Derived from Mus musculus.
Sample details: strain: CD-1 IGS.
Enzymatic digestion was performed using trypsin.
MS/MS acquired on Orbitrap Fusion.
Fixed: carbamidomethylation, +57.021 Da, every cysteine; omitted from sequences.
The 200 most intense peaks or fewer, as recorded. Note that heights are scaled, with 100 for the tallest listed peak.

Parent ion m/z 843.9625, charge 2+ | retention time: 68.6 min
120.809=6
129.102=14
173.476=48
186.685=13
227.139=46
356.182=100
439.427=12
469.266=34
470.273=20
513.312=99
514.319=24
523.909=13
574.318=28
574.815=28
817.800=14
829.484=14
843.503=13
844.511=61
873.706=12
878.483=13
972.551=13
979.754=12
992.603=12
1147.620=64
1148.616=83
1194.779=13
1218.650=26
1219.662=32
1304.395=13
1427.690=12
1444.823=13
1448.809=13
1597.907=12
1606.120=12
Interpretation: (+27.99)-VVEIAPATHLDPQLR
Certainty: 35%
Explained peaks:
227.139	b2
356.182	b3
469.266	b4
470.273	b4 13C
513.312	y4
514.319	y4 13C
574.318	y10^2
574.815	y10^2 13C
878.483	y7
1147.620	y10
1148.616	y10 13C
1218.650	y11
1219.662	y11 13C